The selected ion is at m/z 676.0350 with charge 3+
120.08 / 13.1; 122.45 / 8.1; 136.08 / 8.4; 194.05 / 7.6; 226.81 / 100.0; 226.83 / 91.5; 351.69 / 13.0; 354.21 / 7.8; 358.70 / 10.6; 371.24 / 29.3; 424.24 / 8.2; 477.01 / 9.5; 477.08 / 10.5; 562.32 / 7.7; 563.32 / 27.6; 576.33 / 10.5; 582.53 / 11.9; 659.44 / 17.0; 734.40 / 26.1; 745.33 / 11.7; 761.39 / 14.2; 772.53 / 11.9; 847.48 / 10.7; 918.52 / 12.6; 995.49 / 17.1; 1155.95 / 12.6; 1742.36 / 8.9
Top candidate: (+304.21)-N(+0.98)GVTGIALSFAGFDPVR [0.85]; else something unlisted [0.15]
Calculated monoisotopic mass: 2025.0856 Da; Precursor mass error: -1.2 ppm; Share of listed intensity explained: 27%; Backbone bonds with an ion: 7 of 16; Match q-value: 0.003; Protein's organism: Bdellovibrio bacteriovorus; Precursor neutral mass: 2025.083 Da
Fragment matches: y3 371.24; y7 761.39; y9 995.49; b3 576.33; b5 734.40; b6 847.48; b7 918.52; y3-NH3 354.21; immonium F 120.08

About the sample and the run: Digestion enzyme: trypsin. Mass spectrometer: Orbitrap Fusion Lumos.